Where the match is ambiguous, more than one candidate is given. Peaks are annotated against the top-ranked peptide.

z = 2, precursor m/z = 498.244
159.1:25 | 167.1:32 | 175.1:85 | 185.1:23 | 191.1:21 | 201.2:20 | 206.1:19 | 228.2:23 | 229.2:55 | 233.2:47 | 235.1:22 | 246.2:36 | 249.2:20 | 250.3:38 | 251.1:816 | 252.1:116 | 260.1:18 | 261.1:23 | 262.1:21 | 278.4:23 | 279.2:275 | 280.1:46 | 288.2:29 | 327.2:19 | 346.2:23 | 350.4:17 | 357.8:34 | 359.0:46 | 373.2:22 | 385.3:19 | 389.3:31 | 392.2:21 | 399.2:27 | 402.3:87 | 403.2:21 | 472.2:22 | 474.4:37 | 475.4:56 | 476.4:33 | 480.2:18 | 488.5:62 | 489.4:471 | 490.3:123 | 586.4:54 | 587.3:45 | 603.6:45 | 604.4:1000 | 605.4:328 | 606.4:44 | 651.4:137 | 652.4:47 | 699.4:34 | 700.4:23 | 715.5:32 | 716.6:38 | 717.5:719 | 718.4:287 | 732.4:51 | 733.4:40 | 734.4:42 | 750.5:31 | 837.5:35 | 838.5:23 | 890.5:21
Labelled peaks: y1+ +R at 175.1, y2+ +A at 246.2, y4+ +GV at 402.3, y6+ +DS at 604.4, y7+ +I at 717.5, b2+ +DY at 279.2, b3+ +I at 392.2, b6+ +DSG at 651.4, b7+ +V at 750.5, y2-H2O+ at 228.2, y2-NH3+ at 229.2, y4-NH3+ at 385.3, y6-H2O+ at 586.4, y7-H2O+ at 699.4, b2-H2O+ at 261.1, b7-H2O+ at 732.4, a2+ at 251.1, y4+ iso1 at 403.2, y6+ iso1 at 605.4, b6+ iso1 at 652.4, y7+ iso1 at 718.4
Likeliest peptide: DYIDSGVAR [near certain]
Calculated mass: 994.4720 Da
Intensity explained: 68%
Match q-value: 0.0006

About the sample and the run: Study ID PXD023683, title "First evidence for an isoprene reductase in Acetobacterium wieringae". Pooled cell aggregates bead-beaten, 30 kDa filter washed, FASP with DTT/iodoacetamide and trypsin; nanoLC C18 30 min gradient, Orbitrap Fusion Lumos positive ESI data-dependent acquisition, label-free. Sample conditions: organism: enrichment culture (Acetobacterium wieringae and Comamonas sp.); material: cells; medium: H2/bicarbonate minimal medium; treatment: no isoprene; time: 10 days. The digesting enzyme was trypsin. These are HCD spectra acquired on Orbitrap Fusion Lumos. MS2 resolution: low (0.5 m/z tolerance).